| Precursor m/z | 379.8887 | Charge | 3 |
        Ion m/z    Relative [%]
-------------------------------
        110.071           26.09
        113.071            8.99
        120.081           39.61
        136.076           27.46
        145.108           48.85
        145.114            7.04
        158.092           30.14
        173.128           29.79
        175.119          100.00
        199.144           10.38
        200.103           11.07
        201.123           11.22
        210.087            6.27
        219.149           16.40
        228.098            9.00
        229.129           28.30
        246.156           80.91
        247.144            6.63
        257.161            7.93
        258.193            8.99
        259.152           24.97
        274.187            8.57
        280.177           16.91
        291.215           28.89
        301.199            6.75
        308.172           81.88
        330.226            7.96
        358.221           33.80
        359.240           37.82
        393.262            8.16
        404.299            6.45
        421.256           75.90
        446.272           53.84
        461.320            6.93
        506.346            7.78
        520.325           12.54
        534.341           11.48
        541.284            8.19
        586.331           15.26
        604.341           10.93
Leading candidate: (+144.10)-NVPYVFVR, almost certain, 99%
Chemical formula: C52[13C]3H84N13[15N]O12
Mass error: -1.9 ppm
Share of listed intensity explained: 43%
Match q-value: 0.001
From protein: NHP2-like protein 1 (Snu13, Q9D0T1)
Protein's organism: Mus musculus
Precursor neutral mass: 1136.644 Da
Peak labels: [(120.081, "imm F"), (136.076, "imm Y"), (145.108, "cleaved tag"), (158.092, "y1-NH3"), (175.119, "y1"), (257.161, "y2-NH3"), (259.152, "b1"), (274.187, "y2"), (330.226, "a2"), (358.221, "b2"), (421.256, "y3"), (520.325, "y4")]

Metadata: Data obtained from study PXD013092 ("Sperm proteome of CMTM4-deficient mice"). The material is from Mus musculus. Sample conditions: material: sperm; itraq mix: Cmtm4 knockout and wild type. The proteins were cleaved with trypsin. Acquisition instrument: Q Exactive.